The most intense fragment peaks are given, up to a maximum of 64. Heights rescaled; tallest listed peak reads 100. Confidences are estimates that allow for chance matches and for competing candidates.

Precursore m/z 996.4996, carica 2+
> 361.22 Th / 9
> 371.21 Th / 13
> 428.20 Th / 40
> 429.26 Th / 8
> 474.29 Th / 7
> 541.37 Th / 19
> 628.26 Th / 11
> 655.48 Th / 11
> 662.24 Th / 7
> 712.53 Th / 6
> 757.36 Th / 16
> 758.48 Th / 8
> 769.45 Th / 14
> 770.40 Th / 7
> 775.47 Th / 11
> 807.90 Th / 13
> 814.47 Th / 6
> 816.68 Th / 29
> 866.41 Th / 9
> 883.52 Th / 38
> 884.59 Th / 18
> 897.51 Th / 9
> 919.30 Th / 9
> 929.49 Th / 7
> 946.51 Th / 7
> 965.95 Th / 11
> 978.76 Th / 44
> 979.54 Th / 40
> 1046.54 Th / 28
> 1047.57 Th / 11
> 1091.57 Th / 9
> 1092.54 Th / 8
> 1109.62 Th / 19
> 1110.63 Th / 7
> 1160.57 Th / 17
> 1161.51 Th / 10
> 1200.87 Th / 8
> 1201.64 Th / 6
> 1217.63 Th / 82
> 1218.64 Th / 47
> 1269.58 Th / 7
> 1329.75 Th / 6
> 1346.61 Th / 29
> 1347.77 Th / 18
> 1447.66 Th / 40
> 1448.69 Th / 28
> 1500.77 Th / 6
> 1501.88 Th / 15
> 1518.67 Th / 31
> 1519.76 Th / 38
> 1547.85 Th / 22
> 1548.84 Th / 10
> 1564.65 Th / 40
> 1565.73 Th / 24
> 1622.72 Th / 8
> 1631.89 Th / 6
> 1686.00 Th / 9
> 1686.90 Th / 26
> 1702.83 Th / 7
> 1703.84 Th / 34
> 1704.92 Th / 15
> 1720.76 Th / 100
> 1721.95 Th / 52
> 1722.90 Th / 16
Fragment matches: 361.22 -> b3; 371.21 -> y3; 428.20 -> y4; 429.26 -> y4 M+1; 474.29 -> b4; 541.37 -> y5; 628.26 -> b6-H2O; 655.48 -> y6; 757.36 -> b7-H2O; 769.45 -> y7; 770.40 -> y7 M+1; 775.47 -> b7; 814.47 -> b8-H2O; 816.68 -> y15^2; 866.41 -> y8-NH3 or y16^2; 883.52 -> y8; 884.59 -> y8 M+1; 929.49 -> b9-NH3; 946.51 -> b9; 1046.54 -> y9; 1047.57 -> y9 M+1; 1091.57 -> b10-H2O; 1109.62 -> b10; 1110.63 -> b10 M+1; 1160.57 -> y10; 1161.51 -> y10 M+1; 1217.63 -> y11; 1218.64 -> y11 M+1; 1329.75 -> y12-NH3; 1346.61 -> y12; 1347.77 -> y12 M+1; 1447.66 -> y13; 1448.69 -> y13 M+1; 1500.77 -> y14-H2O; 1518.67 -> y14; 1564.65 -> b14; 1565.73 -> b14 M+1; 1631.89 -> y15; 1702.83 -> b16-H2O; 1720.76 -> b16; 1721.95 -> b16 M+1
ID: FNVIATEGNYNNNIGVPR (very strong)
Modifications: none
Calculated monoisotopic mass: 1990.9861 Da
Mass error: -0.7 ppm
Share of listed intensity explained: 71%
Cleavages seen: 14 of 17
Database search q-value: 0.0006
Protein: UDP-N-acetylmuramoyl-tripeptide--D-alanyl-D-alanine ligase (murF, A0A1M5Z744)
Protein positions: 133-150
Precursor neutral mass: 1990.985 Da
Residues whose order the peaks leave open: F1-V3, P17-R18

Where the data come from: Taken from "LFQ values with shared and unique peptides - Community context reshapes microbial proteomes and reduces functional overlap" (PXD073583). Recorded for this sample: medium: YCFA medium. The proteins underwent trypsin digestion. Precursor fragmentation: CID. MS2 resolution: low (0.5 m/z tolerance).